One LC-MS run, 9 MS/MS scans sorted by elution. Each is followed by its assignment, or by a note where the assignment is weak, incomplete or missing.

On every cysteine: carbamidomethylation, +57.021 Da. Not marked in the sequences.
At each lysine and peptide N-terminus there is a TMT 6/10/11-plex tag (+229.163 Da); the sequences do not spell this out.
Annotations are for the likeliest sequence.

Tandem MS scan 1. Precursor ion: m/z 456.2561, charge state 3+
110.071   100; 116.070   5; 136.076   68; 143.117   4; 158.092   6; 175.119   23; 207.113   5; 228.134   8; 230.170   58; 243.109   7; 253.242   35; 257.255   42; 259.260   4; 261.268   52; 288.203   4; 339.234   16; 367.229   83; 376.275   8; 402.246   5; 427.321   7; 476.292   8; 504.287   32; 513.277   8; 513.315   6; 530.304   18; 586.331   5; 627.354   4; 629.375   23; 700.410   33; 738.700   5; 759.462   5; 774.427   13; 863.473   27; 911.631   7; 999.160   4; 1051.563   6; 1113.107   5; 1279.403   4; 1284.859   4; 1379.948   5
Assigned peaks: y1 +R = 175.119, y2 +L = 288.203, y3 +N = 402.246, y4 +Q = 530.304, y5 +V = 629.375, y6 +A = 700.410, y7 +Y = 863.473, b1 +H = 367.229, b2 +H = 504.287, y1-NH3 = 158.092, y4-NH3 = 513.277, a1 = 339.234, a2 = 476.292, VQ internal = 228.134, QN internal = 243.109, immonium H = 110.071, immonium Y = 136.076, tag ion = 230.170
Interpretation: HHYAVQNLR, very strong
Molecular formula: C58[13C]4H96N19[15N]O15
Precursor mass error: -0.3 ppm
Cleavages seen: 8 of 8
Source protein: Transportin-3 (MGAL_10B075461, A0A8B6E227)
Neutral mass: 1365.746 Da

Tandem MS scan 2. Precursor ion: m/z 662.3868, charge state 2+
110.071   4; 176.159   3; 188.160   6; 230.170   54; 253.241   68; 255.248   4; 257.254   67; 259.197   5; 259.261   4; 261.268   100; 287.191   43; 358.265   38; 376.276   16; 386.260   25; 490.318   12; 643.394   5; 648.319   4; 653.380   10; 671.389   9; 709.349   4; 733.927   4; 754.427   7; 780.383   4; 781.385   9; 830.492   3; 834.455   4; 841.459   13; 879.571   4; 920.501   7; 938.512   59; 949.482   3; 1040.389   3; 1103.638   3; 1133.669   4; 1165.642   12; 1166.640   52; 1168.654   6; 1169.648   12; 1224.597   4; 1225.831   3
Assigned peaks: y1 +K = 376.276, y2 +N = 490.318, y3 +Y = 653.380, y4 +T = 754.427, y5 +S = 841.459, y6 +P = 938.512, b1 +G = 287.191, b2 +V = 386.260, b5 +PST = 671.389, b6 +Y = 834.455, y6-H2O = 920.501, a1 = 259.197, a2 = 358.265, a5 = 643.394, tag ion = 230.170
Interpretation: GVPSTYNK, very strong
Molecular formula: C54[13C]8H100N12[15N]2O17
Precursor mass error: -0.7 ppm
Cleavages seen: 7 of 7
Source protein: Argininosuccinate lyase (MGAL_10B042487, A0A8B6D9X9)
Neutral mass: 1322.759 Da

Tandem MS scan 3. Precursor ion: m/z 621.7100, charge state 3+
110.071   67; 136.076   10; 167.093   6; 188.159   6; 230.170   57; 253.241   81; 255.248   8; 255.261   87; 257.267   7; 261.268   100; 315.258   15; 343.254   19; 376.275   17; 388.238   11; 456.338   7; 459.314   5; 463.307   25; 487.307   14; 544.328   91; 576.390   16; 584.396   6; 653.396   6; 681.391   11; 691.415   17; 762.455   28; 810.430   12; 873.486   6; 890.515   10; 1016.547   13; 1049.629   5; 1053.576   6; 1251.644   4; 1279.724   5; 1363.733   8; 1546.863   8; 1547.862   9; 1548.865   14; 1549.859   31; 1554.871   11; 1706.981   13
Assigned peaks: y1 +K = 376.275, y5 = 1049.629, y7 +ET = 1279.724, b1 +L = 343.254, b2 +I = 456.338, b3 +Q = 584.396, b7 = 1016.547, a1 = 315.258, tag ion = 230.170
Interpretation: LIQETSDNKK, strong
Molecular formula: C73[13C]12H146N17[15N]3O25
Precursor mass error: +0.0 ppm
Cleavages seen: 6 of 9
Source protein: Dynein heavy chain, axonemal (MGAL_10B089675, A0A8B6FDU3)
Neutral mass: 1862.108 Da
Probable second peptide in the scan: SAVGHEYQADLSK (3+), giving b2 = 388.238, y2 = 463.307, b3 = 487.307, b4 = 544.328, y3 = 576.390, b5 = 681.391, y4 = 691.415, y5 = 762.455, b6 = 810.430, y6 = 890.515, y7 = 1053.576

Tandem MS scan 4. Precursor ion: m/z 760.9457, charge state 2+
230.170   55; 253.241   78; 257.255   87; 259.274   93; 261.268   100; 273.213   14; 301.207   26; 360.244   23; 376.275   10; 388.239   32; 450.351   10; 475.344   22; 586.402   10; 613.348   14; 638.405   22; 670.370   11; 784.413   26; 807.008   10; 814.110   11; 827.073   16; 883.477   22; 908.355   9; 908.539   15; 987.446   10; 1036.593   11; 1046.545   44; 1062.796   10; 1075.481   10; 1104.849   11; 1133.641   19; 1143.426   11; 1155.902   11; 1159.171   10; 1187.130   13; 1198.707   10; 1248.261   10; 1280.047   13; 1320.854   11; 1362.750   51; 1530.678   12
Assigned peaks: y1 +K = 376.275, y2 +V = 475.344, y3 +Y = 638.405, y6 +GNV = 908.539, y7 +Q = 1036.593, y8 +P = 1133.641, b1 +A = 301.207, b2 +S = 388.239, b4 +PQ = 613.348, b5 +G = 670.370, b6 +N = 784.413, b7 +V = 883.477, b8 +Y = 1046.545, a1 = 273.213, a2 = 360.244, tag ion = 230.170
Interpretation: ASPQGNVYVK, very strong
Molecular formula: C63[13C]8H115N15[15N]2O19
Precursor mass error: +0.3 ppm
Cleavages seen: 9 of 9
Source protein: RNA-binding protein 39 (MGAL_10B015729, A0A8B6GHX5)
Neutral mass: 1519.877 Da

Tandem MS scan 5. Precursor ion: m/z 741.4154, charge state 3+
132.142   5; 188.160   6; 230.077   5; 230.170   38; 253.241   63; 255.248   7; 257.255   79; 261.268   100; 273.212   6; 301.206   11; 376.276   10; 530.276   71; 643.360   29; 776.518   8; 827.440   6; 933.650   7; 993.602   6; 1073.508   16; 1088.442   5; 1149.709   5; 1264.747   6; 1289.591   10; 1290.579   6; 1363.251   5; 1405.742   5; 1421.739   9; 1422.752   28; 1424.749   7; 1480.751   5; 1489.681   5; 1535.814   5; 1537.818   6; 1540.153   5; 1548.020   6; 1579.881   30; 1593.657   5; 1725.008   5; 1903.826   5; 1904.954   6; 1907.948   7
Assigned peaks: y1 +K = 376.276, y4 +SLK = 933.650, y6 +TD = 1149.709, y7 +D = 1264.747, y10 +PSM = 1579.881, b1 +A = 301.206, b3 +ND = 530.276, b4 +L = 643.360, b6 +PS = 827.440, b8 +MD = 1073.508, b10 +TD = 1289.591, b12 +SL = 1489.681, a1 = 273.212, tag ion = 230.170
Interpretation: ANDLPSMDTDSLKK, very strong
Molecular formula: C87[13C]12H167N20[15N]3O31S
Precursor mass error: +0.5 ppm
Cleavages seen: 9 of 13
Source protein: Large ribosomal subunit protein uL1 (MGAL_10B054213, A0A8B6CGB4)
Neutral mass: 2221.224 Da

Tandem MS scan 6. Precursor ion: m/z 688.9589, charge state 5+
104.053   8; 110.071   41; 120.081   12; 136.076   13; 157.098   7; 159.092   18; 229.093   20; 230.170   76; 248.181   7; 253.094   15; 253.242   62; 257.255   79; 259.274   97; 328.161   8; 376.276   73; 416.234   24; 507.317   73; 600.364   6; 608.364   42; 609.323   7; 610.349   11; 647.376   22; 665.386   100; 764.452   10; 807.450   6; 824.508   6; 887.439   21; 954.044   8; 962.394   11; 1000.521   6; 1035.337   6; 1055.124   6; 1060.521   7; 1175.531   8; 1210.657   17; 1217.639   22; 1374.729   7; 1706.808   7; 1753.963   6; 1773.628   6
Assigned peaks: y1 +K = 376.276, y2 +M = 507.317, y3 +T = 608.364, y4 +G = 665.386, y5 +V = 764.452, b7 = 1217.639, b7++ = 609.323, y4-H2O = 647.376, VG internal = 157.098, HD internal = 253.094, KHD internal = 610.349, immonium M = 104.053, immonium H = 110.071, immonium F = 120.081, immonium W = 159.092, tag ion = 230.170
Interpretation: SKDTPDDVWKHDMFDGDVGTMK, strong
Molecular formula: C140[13C]16H242N32[15N]4O46S2
Precursor mass error: +0.5 ppm
Cleavages seen: 6 of 21
Source protein: THO complex subunit 4 (MGAL_10B069846, A0A8B6CH34)
Neutral mass: 3439.758 Da

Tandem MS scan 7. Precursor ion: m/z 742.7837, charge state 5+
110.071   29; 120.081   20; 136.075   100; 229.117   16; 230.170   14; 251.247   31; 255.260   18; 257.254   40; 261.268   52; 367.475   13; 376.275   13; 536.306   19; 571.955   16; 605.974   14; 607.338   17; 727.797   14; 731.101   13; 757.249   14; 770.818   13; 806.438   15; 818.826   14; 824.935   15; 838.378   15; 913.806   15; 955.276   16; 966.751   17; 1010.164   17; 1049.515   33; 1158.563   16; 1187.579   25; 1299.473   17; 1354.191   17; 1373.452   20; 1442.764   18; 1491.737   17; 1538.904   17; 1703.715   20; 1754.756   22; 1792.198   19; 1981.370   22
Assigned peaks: y1 +K = 376.275, y2 +C = 536.306, y3 +A = 607.338, y5 +AQ = 806.438, y7 +DQ = 1049.515, b10++ = 824.935, immonium H = 110.071, immonium F = 120.081, immonium Y = 136.075, tag ion = 230.170
Interpretation: KHEAFFSDLDAYGSVVEGLHDQAQACK, weak
Neutral mass: 3708.882 Da

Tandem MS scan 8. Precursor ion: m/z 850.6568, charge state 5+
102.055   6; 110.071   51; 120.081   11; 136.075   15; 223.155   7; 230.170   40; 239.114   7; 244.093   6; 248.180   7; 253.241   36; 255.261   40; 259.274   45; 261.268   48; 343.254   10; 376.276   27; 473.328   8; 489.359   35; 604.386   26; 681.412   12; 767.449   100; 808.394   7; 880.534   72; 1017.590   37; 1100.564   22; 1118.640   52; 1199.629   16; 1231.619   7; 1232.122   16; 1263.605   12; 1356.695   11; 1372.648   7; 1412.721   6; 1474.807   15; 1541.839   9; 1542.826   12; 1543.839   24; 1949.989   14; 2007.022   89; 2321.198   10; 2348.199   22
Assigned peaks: y1 +K = 376.276, y2 +L = 489.359, y3 +D = 604.386, y4 +Y = 767.449, y5 +L = 880.534, y6 +H = 1017.590, y7 +T = 1118.640, y10 +NEI = 1474.807, b8 = 1100.564, b9 +V = 1199.629, b16 = 1949.989, b17 +G = 2007.022, b20 +PPF = 2348.199, b21++ +N = 1231.619, TH internal = 239.114, NE internal = 244.093, immonium E = 102.055, immonium H = 110.071, immonium F = 120.081, immonium Y = 136.075, tag ion = 230.170, b21++ isotope = 1232.122
Interpretation: RGAPCVTEVPDRPVGEGPPFNLTVNEITHLYDLK, strong
Molecular formula: C184[13C]8H304N48[15N]2O56S
Precursor mass error: +1.6 ppm
Cleavages seen: 14 of 33
Neutral mass: 4248.248 Da

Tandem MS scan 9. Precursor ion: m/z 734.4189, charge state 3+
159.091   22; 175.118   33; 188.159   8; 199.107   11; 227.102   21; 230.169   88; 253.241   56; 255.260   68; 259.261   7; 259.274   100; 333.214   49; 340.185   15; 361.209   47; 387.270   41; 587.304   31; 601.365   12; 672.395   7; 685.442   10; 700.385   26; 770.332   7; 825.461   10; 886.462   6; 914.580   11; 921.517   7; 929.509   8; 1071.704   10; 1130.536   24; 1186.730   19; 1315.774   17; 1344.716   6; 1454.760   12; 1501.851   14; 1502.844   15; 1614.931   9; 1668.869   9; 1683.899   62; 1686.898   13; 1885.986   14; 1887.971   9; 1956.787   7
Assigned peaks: y1 +R = 175.118, y3 +VI = 387.270, y5 +VD = 601.365, y7 +IK = 1071.704, y8 +D = 1186.730, y9 +E = 1315.774, y10 +W = 1501.851, y11 +L = 1614.931, b1 +M = 361.209, b3 +PE = 587.304, b4 +L = 700.385, b5 +W = 886.462, b7 +ED = 1130.536, a1 = 333.214, a4 = 672.395, PEL internal = 340.185, DIKV internal = 685.442, PELWED internal = 770.332, immonium W = 159.091, tag ion = 230.169, y10 isotope = 1502.844
Interpretation: MPELWEDIKVDVIR, very strong
Molecular formula: C95[13C]8H167N21[15N]2O27S
Precursor mass error: +0.8 ppm
Cleavages seen: 9 of 13
Source protein: Laminin, beta 1 (MGAL_10B068290, A0A8B6D042)
Neutral mass: 2200.235 Da

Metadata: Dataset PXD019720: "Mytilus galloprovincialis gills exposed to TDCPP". Sampled organism(s): Mytilus galloprovincialis. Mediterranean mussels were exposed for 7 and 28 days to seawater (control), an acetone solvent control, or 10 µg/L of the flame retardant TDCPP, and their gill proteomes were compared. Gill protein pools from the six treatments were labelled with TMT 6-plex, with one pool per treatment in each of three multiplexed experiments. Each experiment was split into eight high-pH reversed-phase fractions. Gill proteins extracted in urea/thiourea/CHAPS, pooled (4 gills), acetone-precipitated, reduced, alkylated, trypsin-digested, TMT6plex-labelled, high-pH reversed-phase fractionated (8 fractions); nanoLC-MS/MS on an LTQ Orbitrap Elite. Proteolytic enzyme: trypsin. Note that the instrument was LTQ Orbitrap Elite.